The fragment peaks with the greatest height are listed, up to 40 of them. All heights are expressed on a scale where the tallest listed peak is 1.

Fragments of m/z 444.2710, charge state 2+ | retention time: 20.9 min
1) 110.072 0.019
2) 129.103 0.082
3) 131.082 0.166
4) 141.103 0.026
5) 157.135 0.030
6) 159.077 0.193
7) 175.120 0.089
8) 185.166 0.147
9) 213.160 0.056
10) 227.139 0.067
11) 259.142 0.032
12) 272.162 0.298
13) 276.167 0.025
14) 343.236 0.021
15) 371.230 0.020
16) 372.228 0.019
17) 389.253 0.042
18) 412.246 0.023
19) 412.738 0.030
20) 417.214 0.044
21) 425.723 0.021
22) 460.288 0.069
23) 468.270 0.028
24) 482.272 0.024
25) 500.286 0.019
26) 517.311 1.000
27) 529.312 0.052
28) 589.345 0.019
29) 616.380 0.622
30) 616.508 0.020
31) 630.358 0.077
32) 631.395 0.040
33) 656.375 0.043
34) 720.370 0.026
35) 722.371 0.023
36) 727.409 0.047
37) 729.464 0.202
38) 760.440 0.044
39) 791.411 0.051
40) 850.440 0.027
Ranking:
1. SALVGALTR (prob. 99%)
Mods: none | Molecular formula: C38H70N12O12 | Theoretical neutral mass: 886.5236 Da | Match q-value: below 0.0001 | Protein match: TGS domain-containing protein (SAMN02745219_00131, A0A1M6AFM7) | Location: 93-101 | Order not shown by the fragments: S1-A2
Identified fragments: 131.082 -> a2+, 159.077 -> b2+, 175.120 -> y1+, 185.166 -> int. LV-CO, 213.160 -> int. LV, 259.142 -> y2-NH3+, 272.162 -> b3+, 276.167 -> y2+, 343.236 -> a4+, 371.230 -> b4+, 372.228 -> y3-NH3+, 389.253 -> y3+, 460.288 -> y4+, 500.286 -> y5-NH3+, 517.311 -> y5+, 616.380 -> y6+, 729.464 -> y7+

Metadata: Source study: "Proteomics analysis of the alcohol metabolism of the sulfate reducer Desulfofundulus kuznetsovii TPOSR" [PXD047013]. Organism of origin: Desulfofundulus sp. TPOSR. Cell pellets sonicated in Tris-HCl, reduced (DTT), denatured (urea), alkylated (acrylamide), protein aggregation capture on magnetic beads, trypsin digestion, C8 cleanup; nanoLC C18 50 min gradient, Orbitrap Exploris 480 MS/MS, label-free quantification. Sample conditions: strain: TPOSR (DSM 110707); genome: GCF_011393055.1; material: cells; treatment: lactate (20 mM) as electron donor; time: mid-exponential phase. The peptides result from digestion with trypsin. Note that the data were acquired on Orbitrap Exploris 480 with HCD fragmentation.